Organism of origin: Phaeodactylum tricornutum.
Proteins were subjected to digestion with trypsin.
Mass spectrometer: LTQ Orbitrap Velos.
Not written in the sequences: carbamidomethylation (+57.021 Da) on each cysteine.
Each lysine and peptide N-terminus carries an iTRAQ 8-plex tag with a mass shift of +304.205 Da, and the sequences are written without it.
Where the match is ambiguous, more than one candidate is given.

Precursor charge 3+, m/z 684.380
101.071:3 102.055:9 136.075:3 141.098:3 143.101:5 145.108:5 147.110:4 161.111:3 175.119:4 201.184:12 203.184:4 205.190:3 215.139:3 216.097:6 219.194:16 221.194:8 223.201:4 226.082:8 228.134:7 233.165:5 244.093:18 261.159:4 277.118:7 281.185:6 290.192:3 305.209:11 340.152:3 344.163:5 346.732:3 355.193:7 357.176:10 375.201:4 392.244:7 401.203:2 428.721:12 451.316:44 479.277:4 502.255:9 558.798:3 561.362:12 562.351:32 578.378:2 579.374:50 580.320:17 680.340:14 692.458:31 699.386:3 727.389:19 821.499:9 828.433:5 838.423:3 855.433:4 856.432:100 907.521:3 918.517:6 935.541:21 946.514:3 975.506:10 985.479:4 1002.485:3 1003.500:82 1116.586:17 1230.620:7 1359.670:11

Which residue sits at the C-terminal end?
K (lysine).

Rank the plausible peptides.
SSTFEFINEIQK
ID confidence: near certain

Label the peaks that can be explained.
{"Imm-Q": 101.071, "Imm-E": 102.055, "int(NE-CO)": 216.097, "int(NE-H2O)": 226.082, "int(IN)": 228.134, "int(FI-CO)": 233.165, "int(NE)": 244.093, "int(FI)": 261.159, "int(FE)": 277.118, "y(2)²⁺": 290.192, "whole tag": 305.209, "y(3)²⁺": 346.732, "int(INE)": 357.176, "int(FIN)": 375.201, "b(1)": 392.244, "y(1)": 451.316, "b(2)": 479.277, "y(2)-H2O": 561.362, "y(2)-NH3": 562.351, "y(2)": 579.374, "b(3)": 580.320, "y(3)": 692.458, "b(4)": 727.389, "y(4)": 821.499, "a(5)": 828.433, "b(5)-H2O": 838.423, "b(5)": 856.432, "y(5)-NH3": 918.517, "y(5)": 935.541, "a(6)": 975.506, "b(6)": 1003.500, "b(7)": 1116.586, "b(8)": 1230.620, "b(9)": 1359.670}

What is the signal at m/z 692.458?
The ion observed at m/z 692.458 is y(3). It represents the last 3 residues (IQK), charge 1+.

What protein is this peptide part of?
Myosin B (C6JVY4), residues 715 to 726 (shared; other genes: 1).

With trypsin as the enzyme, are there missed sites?
Zero missed sites.

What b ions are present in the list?
b1, b2, b3, b4, b5, b6, b7, b8 and b9.